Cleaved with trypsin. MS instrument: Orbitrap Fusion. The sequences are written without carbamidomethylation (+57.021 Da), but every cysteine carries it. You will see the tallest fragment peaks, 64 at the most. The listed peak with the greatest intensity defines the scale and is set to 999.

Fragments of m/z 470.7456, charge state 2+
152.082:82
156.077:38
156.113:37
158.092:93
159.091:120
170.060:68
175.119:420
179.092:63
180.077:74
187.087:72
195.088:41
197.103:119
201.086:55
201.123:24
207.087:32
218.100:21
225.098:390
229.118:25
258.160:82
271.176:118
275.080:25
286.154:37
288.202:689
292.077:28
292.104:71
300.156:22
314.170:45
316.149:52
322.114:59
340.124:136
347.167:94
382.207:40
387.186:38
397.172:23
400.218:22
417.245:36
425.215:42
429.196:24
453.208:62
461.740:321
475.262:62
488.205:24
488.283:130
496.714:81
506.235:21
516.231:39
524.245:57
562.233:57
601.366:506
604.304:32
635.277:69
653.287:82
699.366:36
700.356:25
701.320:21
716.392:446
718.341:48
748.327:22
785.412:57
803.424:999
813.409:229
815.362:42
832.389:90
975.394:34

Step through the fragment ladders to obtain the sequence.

The uncharged mass of the precursor at m/z 470.7456 (2+) is 939.477 Da.

Reading from the C-terminal end, the y series starts at water plus a proton (19.018):
y1 175.119: +156.101 = R
y2 288.202: +113.083 = L/I
y3 417.245: +129.043 = E
y4 488.283: +71.038 = A
y5 601.366: +113.083 = L/I
y6 716.392: +115.026 = D
y7 803.424: +87.032 = S
Step from the last y ion to MH+: 137.06 = H

b-ion ladder, read starting at the N-terminus, from a single proton (1.007):
b2 225.098: +224.091 = a gap (could be H + S, in either order)
b3 340.124: +115.026 = D
b4 453.208: +113.084 = L/I
b5 524.245: +71.037 = A
b6 653.287: +129.042 = E
Remainder from the last b ion to MH+ minus water: 269.19 = a gap (could be L/I + R, in either order)

This spectrum was matched to HSDIAELR, which has a computed mass of 939.477 Da. These steps cannot tell L from I.

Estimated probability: 99%
What each peak is: y7 = 803.424; y2 = 288.202; y5 = 601.366; y6 = 716.392; y1 = 175.119; b2 = 225.098; precursor-18^2 = 461.740; b3 = 340.124; y4 = 488.283; a2 = 197.103; y2-17 = 271.176; y1-17 = 158.092; b6 = 653.287; b6-18 = 635.277; b4 = 453.208; b3-18 = 322.114; b5 = 524.245; y7-18 = 785.412; int(AE) = 201.086; int(SDI) = 316.149; int(IAE) = 314.170; a4 = 425.215; int(SDIA) = 387.186; y3 = 417.245; y6-17 = 699.366; b2-18 = 207.087; int(DI) = 229.118; int(DIAE) = 429.196; int(DI-28) = 201.123; y3-17 = 400.218; int(DIA) = 300.156; b5-18 = 506.235; b4-18^2 = 218.100
Apparently also in the isolation window: VWMCNNEKGDR [z=3] - b2 = 286.154; y3 = 347.167; y4 = 475.262; y5 = 604.304; y7 = 832.389